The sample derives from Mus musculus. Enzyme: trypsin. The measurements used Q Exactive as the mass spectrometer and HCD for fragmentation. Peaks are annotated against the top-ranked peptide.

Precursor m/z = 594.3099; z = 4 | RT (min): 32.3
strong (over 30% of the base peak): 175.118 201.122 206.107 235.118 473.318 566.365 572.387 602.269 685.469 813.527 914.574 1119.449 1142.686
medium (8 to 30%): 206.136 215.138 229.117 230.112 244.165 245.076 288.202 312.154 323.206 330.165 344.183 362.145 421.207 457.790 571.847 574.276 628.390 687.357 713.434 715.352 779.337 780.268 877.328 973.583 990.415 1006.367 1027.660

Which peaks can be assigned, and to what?
* 685.469 = y5
* 572.387 = y4
* 813.527 = y6
* 914.574 = y7
* 473.318 = y3
* 201.122 = int. ID-CO
* 235.118 = int. PH
* 175.118 = y1
* 1142.686 = y9
* 1119.449 = b9
* 602.269 = int. PHFGY
* 229.117 = int. ID
* 288.202 = y2
* 245.076 = int. DE
* 457.790 = y7^2
* 571.847 = y9^2
* 990.415 = b8
* 715.352 = b6
* 230.112 = int. TQ
* 1027.660 = y8
* 312.154 = int. DLT-H2O
* 215.138 = int. LT
* 628.390 = y10^2
* 330.165 = int. DLT
* 687.357 = a6

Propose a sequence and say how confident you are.
IPHFGYC(+57.02)DEIDLTQLVK(+57.02)LR (confidence 90%)

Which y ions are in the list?
y1, y2, y3, y4, y5, y6, y7, y8, y9 and y10.

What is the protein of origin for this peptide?
Lipoamide acyltransferase component of branched-chain alpha-keto acid dehydrogenase complex, mitochondrial (Dbt, P53395), residues 273 to 291.